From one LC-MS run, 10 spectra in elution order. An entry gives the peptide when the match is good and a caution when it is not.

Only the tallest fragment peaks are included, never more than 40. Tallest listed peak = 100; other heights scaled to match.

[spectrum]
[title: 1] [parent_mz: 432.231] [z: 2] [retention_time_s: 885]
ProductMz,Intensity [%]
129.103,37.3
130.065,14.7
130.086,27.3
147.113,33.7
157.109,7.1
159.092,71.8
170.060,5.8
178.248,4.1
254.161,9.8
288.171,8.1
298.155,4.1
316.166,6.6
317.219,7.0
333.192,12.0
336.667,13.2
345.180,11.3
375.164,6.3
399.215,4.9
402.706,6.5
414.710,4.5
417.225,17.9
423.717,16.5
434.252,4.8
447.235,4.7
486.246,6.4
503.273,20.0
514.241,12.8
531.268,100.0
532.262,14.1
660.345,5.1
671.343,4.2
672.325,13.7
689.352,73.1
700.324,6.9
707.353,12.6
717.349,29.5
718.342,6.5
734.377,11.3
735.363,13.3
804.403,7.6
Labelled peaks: no assignments
Ranking: unidentified
Neutral mass: 862.447 Da

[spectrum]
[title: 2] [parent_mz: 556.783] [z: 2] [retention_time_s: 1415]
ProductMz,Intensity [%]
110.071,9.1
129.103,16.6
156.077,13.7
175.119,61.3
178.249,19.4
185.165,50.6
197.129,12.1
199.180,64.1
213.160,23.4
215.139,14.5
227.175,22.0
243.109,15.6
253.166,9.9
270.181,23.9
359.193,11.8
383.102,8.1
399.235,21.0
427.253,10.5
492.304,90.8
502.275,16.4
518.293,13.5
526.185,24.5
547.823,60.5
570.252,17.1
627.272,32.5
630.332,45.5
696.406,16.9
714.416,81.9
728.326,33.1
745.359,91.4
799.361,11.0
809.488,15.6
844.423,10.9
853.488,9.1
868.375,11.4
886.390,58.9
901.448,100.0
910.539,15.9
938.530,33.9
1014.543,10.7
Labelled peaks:
a2 199.180
y9 886.390
y7 728.326
y6 627.272
b2 227.175
y5 570.252
y2 243.109
y1 156.077
y9-H2O 868.375
y8 799.361
Imm-H 110.071
Ranking:
1) LLSATGPTESH [very strong, 99%]
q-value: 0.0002 | Neutral mass: 1111.551 Da

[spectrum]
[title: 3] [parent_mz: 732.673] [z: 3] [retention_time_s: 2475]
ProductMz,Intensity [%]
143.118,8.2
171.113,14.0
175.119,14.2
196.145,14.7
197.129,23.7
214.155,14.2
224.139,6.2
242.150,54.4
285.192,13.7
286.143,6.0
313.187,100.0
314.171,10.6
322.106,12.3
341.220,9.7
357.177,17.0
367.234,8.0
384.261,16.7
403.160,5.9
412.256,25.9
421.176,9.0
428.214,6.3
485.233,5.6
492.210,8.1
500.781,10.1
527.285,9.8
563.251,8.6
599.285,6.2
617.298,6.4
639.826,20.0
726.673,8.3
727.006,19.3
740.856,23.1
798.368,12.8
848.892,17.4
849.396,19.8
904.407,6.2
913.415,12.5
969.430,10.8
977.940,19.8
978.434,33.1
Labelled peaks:
b2 242.150
y15++ iso1 978.434
internal-K[Acetyl]LQ 412.256
y11++ 740.856
y9++ 639.826
y13++ iso1 849.396
y15++ 977.940
precursor-NH3+++ 727.006
y13++ 848.892
y1 175.119
a2 214.155
y12++ 798.368
y14++ 913.415
y15-NH3++ 969.430
y7++ 500.781
precursor-H2O+++ 726.673
Imm-K(ac) 143.118
y14-H2O++ 904.407
b2-H2O 224.139
Ranking:
1) QIEETDSDYDREK[Acetyl]LQER [moderate, 80%]
Neutral mass: 2194.997 Da

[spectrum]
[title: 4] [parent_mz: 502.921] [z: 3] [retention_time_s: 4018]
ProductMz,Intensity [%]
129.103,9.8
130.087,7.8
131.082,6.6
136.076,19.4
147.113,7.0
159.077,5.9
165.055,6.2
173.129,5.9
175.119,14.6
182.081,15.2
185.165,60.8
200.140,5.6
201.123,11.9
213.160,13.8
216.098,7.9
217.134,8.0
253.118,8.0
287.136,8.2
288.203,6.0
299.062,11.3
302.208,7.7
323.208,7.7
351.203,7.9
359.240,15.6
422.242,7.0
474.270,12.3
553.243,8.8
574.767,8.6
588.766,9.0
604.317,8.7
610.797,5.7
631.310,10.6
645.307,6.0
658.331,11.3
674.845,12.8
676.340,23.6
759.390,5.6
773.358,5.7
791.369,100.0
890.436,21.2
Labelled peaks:
y13++ 674.845
y2-NH3 201.123
y1-H2O 129.103
y1-NH3 130.087
y1 147.113
a2 131.082
b2 159.077
y2-H2O 200.140
Ranking:
1) GTDIILGGNPEALAK with a calcium ion in place of two protons (+37.947 Da) (unlocalised) [very weak, 35%]
Neutral mass: 1505.741 Da

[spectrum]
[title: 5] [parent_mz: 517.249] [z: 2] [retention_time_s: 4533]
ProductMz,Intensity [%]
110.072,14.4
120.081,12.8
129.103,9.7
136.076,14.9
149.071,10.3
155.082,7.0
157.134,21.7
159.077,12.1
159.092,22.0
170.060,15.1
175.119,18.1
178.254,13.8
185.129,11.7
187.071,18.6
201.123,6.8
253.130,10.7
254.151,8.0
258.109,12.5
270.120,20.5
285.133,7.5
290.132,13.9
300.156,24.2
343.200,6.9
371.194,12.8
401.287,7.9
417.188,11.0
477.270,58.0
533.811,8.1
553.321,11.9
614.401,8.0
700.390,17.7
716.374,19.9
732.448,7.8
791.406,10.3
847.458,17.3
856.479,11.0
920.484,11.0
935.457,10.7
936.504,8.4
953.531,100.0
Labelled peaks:
Imm-W 159.092
y2 270.120
y6 716.374
Imm-H 110.072
a2 290.132
Imm-F 120.081
y3 417.188
Ranking:
1) WMTVVFHN [moderate, 70%]
Neutral mass: 1032.483 Da

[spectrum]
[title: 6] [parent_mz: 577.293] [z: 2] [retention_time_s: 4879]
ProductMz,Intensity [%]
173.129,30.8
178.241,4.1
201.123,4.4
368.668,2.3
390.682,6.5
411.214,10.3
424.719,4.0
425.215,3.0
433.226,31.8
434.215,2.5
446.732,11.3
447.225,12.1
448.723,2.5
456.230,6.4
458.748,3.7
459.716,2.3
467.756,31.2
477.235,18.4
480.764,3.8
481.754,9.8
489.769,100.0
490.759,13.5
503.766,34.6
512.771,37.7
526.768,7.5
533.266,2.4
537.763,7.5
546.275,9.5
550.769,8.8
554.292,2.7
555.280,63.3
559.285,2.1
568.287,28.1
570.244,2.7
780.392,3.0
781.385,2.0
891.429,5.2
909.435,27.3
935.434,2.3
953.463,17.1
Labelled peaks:
a2 173.129
precursor-H2O++ 568.287
y10 953.463
b2 201.123
y5 570.244
y10-H2O 935.434
Ranking:
1) TVGAGVVTGIIE with a calcium ion in place of two protons (+37.947 Da) (unlocalised) [weak, 40%]
Neutral mass: 1152.571 Da

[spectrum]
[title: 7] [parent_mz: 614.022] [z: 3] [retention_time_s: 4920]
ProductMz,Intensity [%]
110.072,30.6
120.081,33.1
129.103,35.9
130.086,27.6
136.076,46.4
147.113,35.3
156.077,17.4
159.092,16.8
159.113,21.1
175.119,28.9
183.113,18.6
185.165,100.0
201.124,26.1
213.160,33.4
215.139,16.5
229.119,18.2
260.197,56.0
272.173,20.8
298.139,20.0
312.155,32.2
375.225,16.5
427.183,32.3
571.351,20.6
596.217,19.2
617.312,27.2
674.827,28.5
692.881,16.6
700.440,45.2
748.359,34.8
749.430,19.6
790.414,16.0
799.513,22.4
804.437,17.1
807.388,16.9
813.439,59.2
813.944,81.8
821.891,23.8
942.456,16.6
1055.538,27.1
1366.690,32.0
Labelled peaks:
a2 185.165
y14++ iso1 813.944
y14++ 813.439
y2 260.197
y1-H2O 129.103
y1 147.113
b2 213.160
internal-PVD 312.155
y1-NH3 130.086
y5 571.351
y14-H2O++ 804.437
y3 375.225
Ranking:
1) LVELLDRGEELPVDLK as its M+2 isotope [moderate, 80%]
Neutral mass: 1839.044 Da (M+2 peak)

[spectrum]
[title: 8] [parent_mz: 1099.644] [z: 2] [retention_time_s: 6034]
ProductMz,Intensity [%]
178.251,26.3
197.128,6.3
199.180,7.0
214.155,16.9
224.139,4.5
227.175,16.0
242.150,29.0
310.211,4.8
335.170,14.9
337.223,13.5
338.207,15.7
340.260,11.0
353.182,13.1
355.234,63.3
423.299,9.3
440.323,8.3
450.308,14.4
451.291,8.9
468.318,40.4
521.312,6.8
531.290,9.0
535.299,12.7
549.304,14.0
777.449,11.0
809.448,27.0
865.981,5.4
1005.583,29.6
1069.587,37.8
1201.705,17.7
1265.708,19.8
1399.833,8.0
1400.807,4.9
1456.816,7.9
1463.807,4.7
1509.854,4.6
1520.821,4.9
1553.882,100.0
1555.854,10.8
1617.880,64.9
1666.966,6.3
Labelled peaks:
y16-CH4SO 1553.882
y16 1617.880
b3 355.234
b4 468.318
y10 1069.587
y10-CH4SO 1005.583
b2 242.150
y16++ 809.448
y12 1265.708
y12-CH4SO 1201.705
a2 214.155
internal-IL 227.175
b3-NH3 338.207
b4-H2O 450.308
internal-PGPTPV 549.304
b3-H2O 337.223
internal-PGPT 353.182
y10++ 535.299
y16-CH4SO++ 777.449
internal-ILL 340.260
b4-NH3 451.291
a4 440.323
internal-IL-CO 199.180
internal-PV 197.128
y17-CH4SO 1666.966
y17++ 865.981
y15 1520.821
y14 1463.807
b2-H2O 224.139
Ranking:
1) QILLLPGPTPVPPQVALAM[Oxidation]AR [strong, 90%]
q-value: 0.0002 | Neutral mass: 2197.273 Da

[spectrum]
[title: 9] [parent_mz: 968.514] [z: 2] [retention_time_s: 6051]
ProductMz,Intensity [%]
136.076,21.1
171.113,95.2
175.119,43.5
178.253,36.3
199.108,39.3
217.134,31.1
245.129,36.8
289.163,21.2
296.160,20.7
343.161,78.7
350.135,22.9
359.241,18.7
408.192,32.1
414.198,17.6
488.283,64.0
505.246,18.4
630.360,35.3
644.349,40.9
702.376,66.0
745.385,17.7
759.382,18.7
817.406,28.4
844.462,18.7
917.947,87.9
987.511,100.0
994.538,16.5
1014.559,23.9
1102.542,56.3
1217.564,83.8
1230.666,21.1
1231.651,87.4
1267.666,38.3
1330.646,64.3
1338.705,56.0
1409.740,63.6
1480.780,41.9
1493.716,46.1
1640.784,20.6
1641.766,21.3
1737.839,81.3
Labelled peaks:
b3 343.161
y14 1409.740
y13 1338.705
y1 175.119
y15 1480.780
y12 1267.666
y5 630.360
y9 1014.559
y2 289.163
y6 745.385
internal-NDLA 414.198
Ranking:
1) LNDLAAAN[Ammonia-loss]GVGIVDIVENR [moderate, 70%]
Neutral mass: 1935.013 Da

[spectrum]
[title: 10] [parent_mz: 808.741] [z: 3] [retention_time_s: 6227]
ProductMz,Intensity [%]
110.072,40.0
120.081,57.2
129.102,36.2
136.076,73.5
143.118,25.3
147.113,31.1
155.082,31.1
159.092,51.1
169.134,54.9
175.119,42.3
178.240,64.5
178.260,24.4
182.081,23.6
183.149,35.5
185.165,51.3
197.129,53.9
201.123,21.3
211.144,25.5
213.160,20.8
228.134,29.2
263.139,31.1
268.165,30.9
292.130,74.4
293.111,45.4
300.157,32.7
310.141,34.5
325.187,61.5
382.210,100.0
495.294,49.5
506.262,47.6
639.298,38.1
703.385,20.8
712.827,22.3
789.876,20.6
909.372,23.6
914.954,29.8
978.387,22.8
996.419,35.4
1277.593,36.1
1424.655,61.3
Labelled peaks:
internal-PGLN 382.210
y2-H2O 292.130
Imm-Y 136.076
internal-NIP 325.187
b13 1424.655
Imm-F 120.081
internal-PGLNI 495.294
y4 506.262
b2 293.111
Imm-H 110.072
b12++ 639.298
b12 1277.593
b9 996.419
y2 310.141
internal-PGL 268.165
y1 182.081
b8 909.372
b13++ 712.827
b15++ 789.876
Ranking:
1) EYGHGDHISPLAFPGLNIPVQY [strong, 90%]
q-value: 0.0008 | Species: Moorella thermoacetica | Neutral mass: 2423.201 Da

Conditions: Sample species: Moorella thermoacetica ATCC 39073. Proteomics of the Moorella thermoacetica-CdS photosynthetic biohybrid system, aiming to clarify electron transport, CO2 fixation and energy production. Proteins extracted with 1% SDS and 8 M urea, sonicated, trypsin digested, C18 spin column cleanup; EASY-nano-LC 1200 coupled to Orbitrap Fusion Lumos, DDA, label-free. Conditions of this sample: strain: ATCC 39073. Proteins were subjected to digestion with trypsin. Instrument = Orbitrap Fusion Lumos; fragmentation = HCD.